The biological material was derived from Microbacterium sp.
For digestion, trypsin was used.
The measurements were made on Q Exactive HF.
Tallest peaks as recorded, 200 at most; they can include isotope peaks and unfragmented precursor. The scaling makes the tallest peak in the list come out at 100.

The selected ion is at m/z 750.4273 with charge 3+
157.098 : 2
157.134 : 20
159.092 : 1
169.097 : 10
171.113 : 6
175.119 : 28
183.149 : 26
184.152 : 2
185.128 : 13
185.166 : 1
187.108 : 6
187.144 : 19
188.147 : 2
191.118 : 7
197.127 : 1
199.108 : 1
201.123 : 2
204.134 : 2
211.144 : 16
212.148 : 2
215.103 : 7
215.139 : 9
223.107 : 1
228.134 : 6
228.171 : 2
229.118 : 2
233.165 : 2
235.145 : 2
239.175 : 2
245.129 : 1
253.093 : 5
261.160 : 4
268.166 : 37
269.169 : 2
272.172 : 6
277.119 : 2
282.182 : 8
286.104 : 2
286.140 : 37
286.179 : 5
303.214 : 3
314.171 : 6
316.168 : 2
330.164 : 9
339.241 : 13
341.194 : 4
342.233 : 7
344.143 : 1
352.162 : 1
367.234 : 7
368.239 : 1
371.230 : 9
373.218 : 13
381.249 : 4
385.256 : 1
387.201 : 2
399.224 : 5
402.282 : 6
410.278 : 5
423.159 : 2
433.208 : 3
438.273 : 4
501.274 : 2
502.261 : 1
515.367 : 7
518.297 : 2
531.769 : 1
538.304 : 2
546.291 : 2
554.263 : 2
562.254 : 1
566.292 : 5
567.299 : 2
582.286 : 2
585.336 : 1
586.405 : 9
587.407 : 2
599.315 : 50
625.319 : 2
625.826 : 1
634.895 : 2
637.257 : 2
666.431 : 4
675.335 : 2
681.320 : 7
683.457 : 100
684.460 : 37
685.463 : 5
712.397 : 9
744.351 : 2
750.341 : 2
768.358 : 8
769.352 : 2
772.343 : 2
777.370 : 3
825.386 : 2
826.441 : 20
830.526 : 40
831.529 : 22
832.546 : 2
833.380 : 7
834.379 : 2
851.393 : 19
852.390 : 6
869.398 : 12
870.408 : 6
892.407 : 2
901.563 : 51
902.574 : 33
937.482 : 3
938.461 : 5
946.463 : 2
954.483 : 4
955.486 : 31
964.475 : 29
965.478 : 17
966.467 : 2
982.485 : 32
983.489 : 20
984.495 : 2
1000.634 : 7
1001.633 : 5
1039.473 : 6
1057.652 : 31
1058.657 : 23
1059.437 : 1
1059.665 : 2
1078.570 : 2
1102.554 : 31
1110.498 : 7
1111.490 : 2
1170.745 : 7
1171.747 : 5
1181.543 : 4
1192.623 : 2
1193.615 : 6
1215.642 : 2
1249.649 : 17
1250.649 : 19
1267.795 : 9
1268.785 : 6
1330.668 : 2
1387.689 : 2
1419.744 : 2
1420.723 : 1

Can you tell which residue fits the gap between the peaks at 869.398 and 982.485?
Gap: 113.087 | Match: leucine or isoleucine (L/I) | Residue mass: 113.084

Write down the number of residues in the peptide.
Residue count: 21.

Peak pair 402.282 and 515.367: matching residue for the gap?
The two peaks differ by 113.085; this matches leucine or isoleucine (L/I), residue mass 113.084.

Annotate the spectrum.
175.119 y(1) +R | 303.214 y(2) +K | 402.282 y(3) +V | 515.367 y(4) +I | 586.405 y(5) +A | 683.457 y(6) +P | 342.233 y(6)^2 | 830.526 y(7) +F | 901.563 y(8) +A | 1000.634 y(9) +V | 1057.652 y(10) +G | 1170.745 y(11) +L | 1267.795 y(12) +P | 215.139 b(2) +TL | 330.164 b(3) +D | 566.292 b(5) +VH | 681.320 b(6) +D | 768.358 b(7) +S | 869.398 b(8) +T | 982.485 b(9) +L | 1192.623 b(11) +PL | 1249.649 b(12) +G | 625.319 b(12)^2 | 1419.744 b(14) +VA | 385.256 y(3)-NH3 | 666.431 y(6)-NH3 | 197.127 b(2)-H2O | 851.393 b(8)-H2O | 964.475 b(9)-H2O | 187.144 a(2) | 157.098 int GV | 157.134 int AI-CO | 169.097 int PA | 183.149 int LP-CO | 185.128 int AI | 187.108 int DV-CO | 201.123 int LD-CO | 211.144 int LP | 215.103 int DV | 228.134 int GVA | 228.171 int VK | 229.118 int LD | 245.129 int FP | 253.093 int HD | 268.166 int PLG | 282.182 int PAI | 316.168 int AFP | 352.162 int DVH | 367.234 int PLGV | 381.249 int LPLG | 387.201 int AFPA | 438.273 int PLGVA | 184.152 int LP-CO isotope | 188.147 a(2) isotope | 212.148 int LP isotope | 269.169 int PLG isotope | 368.239 int PLGV isotope | 567.299 b(5) isotope | 587.407 y(5) isotope | 625.826 b(12)^2 isotope | 684.460 y(6) isotope | 685.463 y(6) 2nd isotope | 831.529 y(7) isotope | 852.390 b(8)-H2O isotope | 870.408 b(8) isotope | 902.574 y(8) isotope | 965.478 b(9)-H2O isotope | 983.489 b(9) isotope | 984.495 b(9) 2nd isotope | 1001.633 y(9) isotope | 1058.657 y(10) isotope | 1059.665 y(10) 2nd isotope | 1171.747 y(11) isotope | 1250.649 b(12) isotope

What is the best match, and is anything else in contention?
TLDVHDSTLPLGVAFPAIVKR, probability 99%
Likely co-fragmented peptide: LGDLFENLPEPTR (2+), giving 171.113 b(2) | 286.140 b(3) | 373.218 y(3) | 399.224 b(4) | 502.261 y(4) | 546.291 b(5) | 599.315 y(5) | 675.335 b(6) | 712.397 y(6) | 826.441 y(7) | 955.486 y(8) | 1102.554 y(9) | 1215.642 y(10) | 1330.668 y(11) | 1387.689 y(12)